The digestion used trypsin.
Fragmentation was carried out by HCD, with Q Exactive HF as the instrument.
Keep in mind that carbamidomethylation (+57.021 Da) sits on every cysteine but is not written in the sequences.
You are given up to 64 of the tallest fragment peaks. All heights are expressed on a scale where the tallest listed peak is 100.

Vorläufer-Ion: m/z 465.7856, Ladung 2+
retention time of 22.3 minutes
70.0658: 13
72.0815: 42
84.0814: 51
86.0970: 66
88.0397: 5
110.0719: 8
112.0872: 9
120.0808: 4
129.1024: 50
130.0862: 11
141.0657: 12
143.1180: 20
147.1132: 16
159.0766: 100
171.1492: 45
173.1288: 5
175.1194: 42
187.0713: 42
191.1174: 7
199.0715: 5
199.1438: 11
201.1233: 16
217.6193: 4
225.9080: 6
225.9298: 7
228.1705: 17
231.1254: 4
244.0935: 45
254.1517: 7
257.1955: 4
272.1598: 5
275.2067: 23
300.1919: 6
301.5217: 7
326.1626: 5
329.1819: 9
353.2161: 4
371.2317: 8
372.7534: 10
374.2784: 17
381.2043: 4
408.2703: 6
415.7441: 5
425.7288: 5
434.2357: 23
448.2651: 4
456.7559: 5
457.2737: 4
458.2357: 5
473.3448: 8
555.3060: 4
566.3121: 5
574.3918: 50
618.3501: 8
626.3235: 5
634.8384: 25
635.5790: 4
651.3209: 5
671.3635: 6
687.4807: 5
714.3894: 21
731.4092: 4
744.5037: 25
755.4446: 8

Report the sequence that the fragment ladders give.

Since the precursor at m/z 465.7856 has charge 2+, its neutral mass is 929.557 Da.

From the C-terminus, the y series, with water plus one proton (19.018) as its origin:
y1 147.1132: +128.0954 = K
y2 275.2067: +128.0935 = K
y3 374.2784: +99.0717 = V
y4 473.3448: +99.0664 = V
y5 574.3918: +101.0470 = T
y6 687.4807: +113.0889 = L/I
y7 744.5037: +57.0230 = G
MH+ minus the last y ion: 186.06 = tentatively W, or A + D, or E + G, order unknown

Start at 1.007 (a proton) and follow the b series from the N-terminus:
b(n) 187.0713: +186.0640 = tentatively W, or A + D, or E + G, order unknown
b(n) 244.0935: +57.0222 = G

That gives {186.0640}GLTVVKK; these steps do not settle the rest. L stands for leucine or isoleucine, which have the same mass.

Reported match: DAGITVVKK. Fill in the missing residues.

DA weighs 186.064, for the gap of 186.0640.
Its calculated mass is 929.555 Da, and the precursor gives 929.557.

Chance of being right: 99%
Assignments:
m/z 147.1132: y1
m/z 275.2067: y2
m/z 374.2784: y3
m/z 473.3448: y4
m/z 574.3918: y5
m/z 687.4807: y6
m/z 744.5037: y7
m/z 372.7534: y7++
m/z 408.2703: y8++
m/z 187.0713: b2
m/z 244.0935: b3
m/z 129.1024: y1-H2O
m/z 130.0862: y1-NH3
m/z 257.1955: y2-H2O
m/z 88.0397: a1
m/z 159.0766: a2
m/z 457.2737: parent-NH3++
m/z 171.1492: int(VV-CO)
m/z 173.1288: int(TV-CO)
m/z 199.1438: int(VV)
m/z 201.1233: int(TV)
m/z 228.1705: int(VK)
m/z 254.1517: int(GIT-H2O)
m/z 272.1598: int(GIT)
m/z 300.1919: int(TVV)
m/z 371.2317: int(GITV)
m/z 72.0815: Imm-V
m/z 84.0814: Imm-K-NH3
m/z 86.0970: Imm-L/I